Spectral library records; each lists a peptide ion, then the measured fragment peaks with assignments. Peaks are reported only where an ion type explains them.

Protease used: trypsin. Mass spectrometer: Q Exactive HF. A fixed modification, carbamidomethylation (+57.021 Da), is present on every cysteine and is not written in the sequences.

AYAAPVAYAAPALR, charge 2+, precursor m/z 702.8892
136.076=330 <imm. Y>|169.098=94 <AP internal>|169.134=290 <PV-CO internal>|175.119=139 <y1>|197.129=217 <PV internal>|
207.113=337 <a2>|235.108=761 <b2>|268.166=198 <APV internal>|306.145=882 <b3>|339.204=62 <AAPV internal>|
377.183=101 <b4>|439.267=55 <y4-NH3>|456.294=125 <y4>|514.798=68 <y10 2+>|527.331=107 <y5>|
573.306=66 <b6>|598.370=185 <y6>|761.432=263 <y7>|832.469=412 <y8>|931.541=128 <y9>|
1028.591=999 <y10>|1099.631=85 <y11>|1170.669=77 <y12>
Estimated probability: 99%

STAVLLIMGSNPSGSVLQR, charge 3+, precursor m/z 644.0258
161.092=106 <a2>|171.077=291 <b2-H2O>|175.119=165 <y1>|189.087=104 <b2>|199.181=166 <LL-CO internal>|
227.176=216 <LL internal>|242.114=434 <b3-H2O>|260.125=284 <b3>|284.197=124 <AVL internal>|303.178=83 <y2>|
331.198=104 <a4>|359.193=196 <b4>|397.283=79 <AVLL internal>|416.265=139 <y3>|422.239=322 <y8 2+>|
454.267=92 <b5-H2O>|472.278=166 <b5>|567.353=79 <b6-H2O>|585.362=151 <b6>|602.363=92 <y5>|
659.385=395 <y6>|746.417=348 <y7>|825.460=89 <y8-H2O>|843.470=999 <y8>|957.512=85 <y9>|
1101.567=188 <y11>|1232.608=129 <y12>
Estimated probability: 99%

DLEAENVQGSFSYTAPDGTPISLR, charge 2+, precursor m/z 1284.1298
201.087=88 <EA internal>|201.124=198 <a2>|229.119=217 <b2>|315.132=102 <AEN internal>|358.162=298 <b3>|
375.236=243 <y3>|414.199=97 <AENV internal>|429.199=196 <b4>|558.242=153 <b5>|585.373=543 <y5>|
655.260=109 <b6-NH3>|672.283=138 <b6>|743.444=715 <y7>|754.331=139 <b7-NH3>|771.353=395 <b7>|
955.523=999 <y9>|1026.569=231 <y10>|1027.567=286 <y10 isotope>|1127.611=303 <y11>|1128.614=317 <y11 isotope>|
1290.678=144 <y12>|1291.675=197 <y12 isotope>|1377.710=231 <y13>|1378.708=374 <y13 isotope>|1524.774=132 <y14>|
1611.802=101 <y15>|1668.831=322 <y16>|1779.870=193 <y17-NH3>|1796.880=243 <y17>
Estimated probability: 99%

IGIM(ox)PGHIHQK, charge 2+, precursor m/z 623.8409
86.097=999 <imm. L/I>|110.072=341 <imm. H>|129.103=367 <y1-H2O>|130.087=91 <y1-NH3>|147.113=215 <y1>|
171.113=232 <b2>|257.162=107 <y2-H2O>|258.144=138 <y2-NH3>|275.172=119 <y2>|284.198=330 <b3>|
292.140=84 <PGH internal>|318.147=187 <GIM(ox) internal>|408.727=138 <y7 2+>|412.232=232 <y3>|431.236=116 <b4>|
450.248=122 <y8-CH4SO 2+>|482.243=135 <y8 2+>|670.345=96 <PGHIHQ internal>|719.391=107 <y6>|816.449=675 <y7>|
899.491=109 <y8-CH4SO>
Estimated probability: 99%

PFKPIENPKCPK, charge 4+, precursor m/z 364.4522
102.056=37 <imm. E>|120.081=189 <imm. F>|129.103=999 <y1-H2O>|130.086=89 <y1-NH3>|133.043=38 <imm. C(cam)>|
147.113=119 <y1>|217.134=84 <a2>|226.155=147 <y2-H2O>|244.166=135 <y2>|245.129=44 <b2>|
315.178=83 <y5 2+>|340.188=38 <y11 4+>|373.224=41 <b3>|386.186=38 <y3-H2O>|404.194=83 <y3>|
413.727=30 <b7 2+>|454.232=35 <PIEN internal>|541.789=104 <y9 2+>|629.342=69 <y5>|743.382=38 <y6>|
872.428=58 <y7>
Estimated probability: 99%